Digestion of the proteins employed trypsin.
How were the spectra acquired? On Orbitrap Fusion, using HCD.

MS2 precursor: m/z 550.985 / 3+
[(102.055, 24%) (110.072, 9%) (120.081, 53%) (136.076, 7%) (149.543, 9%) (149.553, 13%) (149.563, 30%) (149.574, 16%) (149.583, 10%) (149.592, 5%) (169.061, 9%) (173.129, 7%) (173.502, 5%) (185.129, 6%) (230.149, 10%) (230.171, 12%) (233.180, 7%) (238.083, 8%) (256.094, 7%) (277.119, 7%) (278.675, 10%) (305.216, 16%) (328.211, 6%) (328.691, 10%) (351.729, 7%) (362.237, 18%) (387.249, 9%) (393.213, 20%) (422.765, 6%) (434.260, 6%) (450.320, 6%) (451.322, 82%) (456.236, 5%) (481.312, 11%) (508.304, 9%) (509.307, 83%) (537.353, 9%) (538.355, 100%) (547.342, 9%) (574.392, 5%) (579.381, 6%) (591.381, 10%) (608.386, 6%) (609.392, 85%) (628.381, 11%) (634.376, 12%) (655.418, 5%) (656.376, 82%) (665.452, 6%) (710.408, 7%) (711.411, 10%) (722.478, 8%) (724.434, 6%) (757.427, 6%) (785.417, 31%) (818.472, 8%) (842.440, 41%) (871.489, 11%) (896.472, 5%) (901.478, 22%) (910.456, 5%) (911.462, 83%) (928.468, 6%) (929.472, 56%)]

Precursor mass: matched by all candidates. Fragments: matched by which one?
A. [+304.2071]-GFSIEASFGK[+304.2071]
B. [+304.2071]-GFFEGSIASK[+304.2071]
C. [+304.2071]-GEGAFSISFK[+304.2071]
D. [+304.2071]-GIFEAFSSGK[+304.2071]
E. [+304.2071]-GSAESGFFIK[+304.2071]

Option B.

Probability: 0.99
Labelled peaks: imm. E at 102.055; imm. F at 120.081; int(IA) at 185.129; int(FE) at 277.119; whole tag at 305.216; b_1 at 362.237; y_1 at 451.322; a_2 at 481.312; b_2 at 509.307; y_2 at 538.355; y_3-H2O at 591.381; y_3 at 609.392; a_3 at 628.381; b_3 at 656.376; y_4 at 722.478; a_4 at 757.427; b_4 at 785.417; b_5 at 842.440; a_6 at 901.478; b_6-H2O at 911.462; b_6 at 929.472